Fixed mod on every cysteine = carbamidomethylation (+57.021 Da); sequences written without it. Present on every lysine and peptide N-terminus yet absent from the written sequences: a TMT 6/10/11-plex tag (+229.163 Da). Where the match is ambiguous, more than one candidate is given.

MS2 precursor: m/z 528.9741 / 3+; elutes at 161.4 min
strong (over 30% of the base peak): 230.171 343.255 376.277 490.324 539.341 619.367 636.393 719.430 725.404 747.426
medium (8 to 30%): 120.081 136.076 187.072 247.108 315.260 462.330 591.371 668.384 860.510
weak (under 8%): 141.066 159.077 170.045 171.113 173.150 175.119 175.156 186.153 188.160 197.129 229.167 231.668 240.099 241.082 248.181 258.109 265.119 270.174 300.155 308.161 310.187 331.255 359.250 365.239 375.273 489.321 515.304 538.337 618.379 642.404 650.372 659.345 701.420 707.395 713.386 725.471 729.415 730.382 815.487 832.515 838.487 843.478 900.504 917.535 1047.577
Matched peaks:
376.277: y1 +K
539.341: y2 +Y
270.174: y2++
668.384: y3 +E
725.404: y4 +G
838.487: y5 +L
343.255: b1 +L
490.324: b2 +F
619.367: b3 +E
747.426: b4 +Q
860.510: b5 +L
917.535: b6 +G
359.250: y1-NH3
650.372: y3-H2O
707.395: y4-H2O
729.415: b4-H2O
843.478: b5-NH3
900.504: b6-NH3
315.260: a1
462.330: a2
591.371: a3
719.430: a4
832.515: a5
159.077: GE-CO internal
171.113: LG internal
187.072: GE internal
240.099: EQ-H2O internal
258.109: EQ internal
300.155: LGE internal
120.081: F immonium
136.076: Y immonium
230.171: whole tag
Best candidate: LFEQLGEYK
Match confidence: secure, 99%
Matched intensity: 86%
Backbone bonds with an ion: 8 of 8
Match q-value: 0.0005
Source protein: Albumin (ALB, P02768)
Neutral mass: 1583.900 Da
Peptide ends: one end was not made by the enzyme
Order taken from the database: none

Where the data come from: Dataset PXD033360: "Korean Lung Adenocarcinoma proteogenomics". Species of origin: Homo sapiens. The sample: material: lung tissue; clinical group: never-smoker lung adenocarcinoma without EGFR or ALK alteration; extract: tryptic peptides, high-pH reversed-phase fraction, global proteome; fraction: 9. Enzyme used for proteolysis: trypsin. Spectra were acquired by HCD fragmentation; the instrument was Q Exactive.